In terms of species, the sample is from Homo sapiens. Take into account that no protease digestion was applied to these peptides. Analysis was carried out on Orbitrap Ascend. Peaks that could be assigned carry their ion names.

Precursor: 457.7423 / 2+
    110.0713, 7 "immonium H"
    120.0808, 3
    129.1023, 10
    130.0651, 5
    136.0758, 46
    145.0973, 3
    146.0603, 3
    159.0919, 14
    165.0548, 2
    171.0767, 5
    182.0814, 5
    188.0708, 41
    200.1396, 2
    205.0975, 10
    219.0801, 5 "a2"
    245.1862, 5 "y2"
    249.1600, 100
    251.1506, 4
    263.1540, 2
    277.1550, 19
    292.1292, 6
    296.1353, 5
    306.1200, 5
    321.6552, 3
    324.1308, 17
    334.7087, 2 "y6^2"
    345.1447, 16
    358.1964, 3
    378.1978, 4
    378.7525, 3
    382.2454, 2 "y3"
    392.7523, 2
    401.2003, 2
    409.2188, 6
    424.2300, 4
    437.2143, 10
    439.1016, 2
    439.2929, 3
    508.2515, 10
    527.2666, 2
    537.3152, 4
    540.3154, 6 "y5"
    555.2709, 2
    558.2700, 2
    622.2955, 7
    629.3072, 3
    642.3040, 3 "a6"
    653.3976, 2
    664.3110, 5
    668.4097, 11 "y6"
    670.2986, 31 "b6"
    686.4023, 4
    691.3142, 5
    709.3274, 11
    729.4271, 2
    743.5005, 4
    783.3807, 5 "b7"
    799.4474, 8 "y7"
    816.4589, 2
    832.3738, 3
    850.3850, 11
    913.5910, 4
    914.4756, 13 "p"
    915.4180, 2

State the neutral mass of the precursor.
Neutral mass: 913.470 Da; formula: (m/z − 1.00728) × 2.

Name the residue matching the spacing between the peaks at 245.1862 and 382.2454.
The gap amounts to 137.0592; the matching residue is histidine (H) at residue mass 137.0589.

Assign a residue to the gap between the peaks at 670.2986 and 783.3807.
Gap of 113.0821 observed, consistent with residue mass 113.0841 for leucine or isoleucine (L/I).

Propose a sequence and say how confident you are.
DMKSAHLL (firm)

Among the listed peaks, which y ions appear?
y2, y3, y5, y6 and y7.

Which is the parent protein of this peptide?
Integrin alpha-6 (ITGA6, P23229), residues 334 to 341.

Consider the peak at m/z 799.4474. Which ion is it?
Peak m/z 799.4474 -> y7: the last 7 residues (MKSAHLL), charge 1+.

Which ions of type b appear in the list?
b6 and b7.